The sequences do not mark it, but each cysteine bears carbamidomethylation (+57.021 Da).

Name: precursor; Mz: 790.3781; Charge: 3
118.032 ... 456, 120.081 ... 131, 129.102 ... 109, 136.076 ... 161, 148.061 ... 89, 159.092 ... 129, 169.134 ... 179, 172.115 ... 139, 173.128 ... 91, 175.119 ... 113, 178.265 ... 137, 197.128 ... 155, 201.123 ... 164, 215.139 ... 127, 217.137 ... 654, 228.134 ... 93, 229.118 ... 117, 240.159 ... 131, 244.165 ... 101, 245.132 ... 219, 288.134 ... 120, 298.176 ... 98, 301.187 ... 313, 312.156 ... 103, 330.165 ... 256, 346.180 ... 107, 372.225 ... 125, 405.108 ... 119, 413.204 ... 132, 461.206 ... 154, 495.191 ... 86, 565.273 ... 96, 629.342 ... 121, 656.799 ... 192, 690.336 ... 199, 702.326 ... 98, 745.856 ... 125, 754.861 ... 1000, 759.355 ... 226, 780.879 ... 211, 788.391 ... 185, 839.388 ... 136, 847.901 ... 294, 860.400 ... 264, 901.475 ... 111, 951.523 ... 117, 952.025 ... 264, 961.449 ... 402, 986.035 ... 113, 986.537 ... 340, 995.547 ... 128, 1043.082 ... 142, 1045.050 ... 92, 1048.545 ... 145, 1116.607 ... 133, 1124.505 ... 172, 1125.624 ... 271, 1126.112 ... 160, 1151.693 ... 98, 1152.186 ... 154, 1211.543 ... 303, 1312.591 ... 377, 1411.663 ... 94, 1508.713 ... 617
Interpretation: MLTDLTWPVTSYTTGHEFNR
Estimated probability: 0.99
Elemental formula: C106H157N27O33S; Calculated mass: 2368.1158 Da; Bonds covered: 15 of 19; Species: Saccharomyces cerevisiae; Residues the ladder does not order: M1-L2, L5-T6, E17-N19
Assigned peaks:
175.12	y1
565.27	y4
702.33	y5
759.36	y6
860.40	y7
961.45	y8
1124.51	y9
1211.54	y10
1312.59	y11
656.80	y11²⁺
1411.66	y12
1508.71	y13
754.86	y13²⁺
847.90	y14²⁺
245.13	b2
346.18	b3
461.21	b4
745.86	y13-H2O²⁺
839.39	y14-NH3²⁺
217.14	a2
169.13	int PV-CO
173.13	int VT-CO
197.13	int PV
201.12	int VT
215.14	int LT
229.12	int DL
288.13	int TW
298.18	int PVT
312.16	int LTD-H2O
330.17	int LTD
120.08	Imm-F
136.08	Imm-Y
159.09	Imm-W

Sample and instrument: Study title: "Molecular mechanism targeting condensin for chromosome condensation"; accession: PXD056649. Origin (species): Saccharomyces cerevisiae. Recorded for this sample: material: recombinant full-length Sgo1 with condensin holo-complex; treatment: BS3 crosslinking; extract: gel band, GluC then trypsin digest. Digestion was done with trypsin. Instrument of acquisition: Orbitrap Fusion Lumos.